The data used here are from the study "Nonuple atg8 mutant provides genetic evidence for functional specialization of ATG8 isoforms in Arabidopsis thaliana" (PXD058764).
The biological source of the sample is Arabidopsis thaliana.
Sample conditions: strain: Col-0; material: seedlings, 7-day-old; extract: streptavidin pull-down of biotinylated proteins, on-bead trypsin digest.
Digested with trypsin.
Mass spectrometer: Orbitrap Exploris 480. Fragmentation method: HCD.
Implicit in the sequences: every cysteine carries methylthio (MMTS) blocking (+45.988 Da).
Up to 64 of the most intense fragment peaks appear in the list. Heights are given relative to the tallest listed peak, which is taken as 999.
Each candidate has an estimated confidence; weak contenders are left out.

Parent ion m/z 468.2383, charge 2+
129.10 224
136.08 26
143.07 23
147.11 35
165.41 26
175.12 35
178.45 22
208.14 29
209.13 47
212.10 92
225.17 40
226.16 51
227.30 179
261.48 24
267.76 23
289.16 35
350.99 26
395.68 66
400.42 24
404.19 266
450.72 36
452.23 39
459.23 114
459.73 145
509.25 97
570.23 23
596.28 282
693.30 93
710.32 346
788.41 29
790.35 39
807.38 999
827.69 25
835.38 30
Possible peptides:
- KPNSGYGGR (confident)
Calculated monoisotopic mass: 934.4621 Da
Bond coverage: 7 of 8
Assignments:
129.10 224 unknown
136.08 26 imm(Y)
143.07 23 unknown
147.11 35 unknown
165.41 26 unknown
175.12 35 y1
178.45 22 unknown
208.14 29 b2-18
209.13 47 b2-17
212.10 92 internal-PN
225.17 40 unknown
226.16 51 b2
227.30 179 unknown
261.48 24 unknown
267.76 23 unknown
289.16 35 y3
350.99 26 unknown
395.68 66 y8-17(2+)
400.42 24 unknown
404.19 266 y8(2+)
450.72 36 unknown
452.23 39 y4
459.23 114 prec-18(2+)
459.73 145 prec-17(2+)
509.25 97 y5
570.23 23 unknown
596.28 282 y6
693.30 93 y7-17
710.32 346 y7
788.41 29 unknown
790.35 39 y8-17
807.38 999 y8
827.69 25 unknown
835.38 30 unknown